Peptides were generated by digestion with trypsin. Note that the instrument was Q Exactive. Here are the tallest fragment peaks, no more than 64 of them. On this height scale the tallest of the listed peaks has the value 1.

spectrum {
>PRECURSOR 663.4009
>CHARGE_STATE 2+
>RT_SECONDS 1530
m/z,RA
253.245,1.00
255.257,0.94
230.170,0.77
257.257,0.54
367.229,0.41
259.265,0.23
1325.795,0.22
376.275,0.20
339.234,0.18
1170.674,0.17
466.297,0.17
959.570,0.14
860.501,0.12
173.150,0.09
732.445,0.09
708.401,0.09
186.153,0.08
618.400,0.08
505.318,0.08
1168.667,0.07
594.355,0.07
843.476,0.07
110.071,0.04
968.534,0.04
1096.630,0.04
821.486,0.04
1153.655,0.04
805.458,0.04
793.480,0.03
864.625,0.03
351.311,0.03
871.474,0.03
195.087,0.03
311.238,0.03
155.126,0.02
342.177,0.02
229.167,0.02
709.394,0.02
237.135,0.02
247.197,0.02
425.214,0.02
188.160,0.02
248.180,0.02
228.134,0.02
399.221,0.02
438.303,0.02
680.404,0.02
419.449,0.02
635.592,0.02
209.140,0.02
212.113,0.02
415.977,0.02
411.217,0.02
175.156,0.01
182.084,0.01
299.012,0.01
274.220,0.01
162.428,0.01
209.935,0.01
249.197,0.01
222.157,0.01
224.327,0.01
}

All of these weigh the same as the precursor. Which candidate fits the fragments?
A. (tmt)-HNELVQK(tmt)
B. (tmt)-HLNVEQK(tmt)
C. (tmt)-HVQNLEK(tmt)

Option C.

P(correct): 99%
Interpreted peaks: y(1) 376.275 | y(2) 505.318 | y(3) 618.400 | y(4) 732.445 | y(5) 860.501 | y(6) 959.570 | b(1) 367.229 | b(2) 466.297 | b(3) 594.355 | b(4) 708.401 | b(5) 821.486 | y(5)-NH3 843.476 | a(1) 339.234 | a(2) 438.303 | a(4) 680.404 | precursor 1325.795 | VQN internal 342.177 | imm(H) 110.071 | whole tag 230.170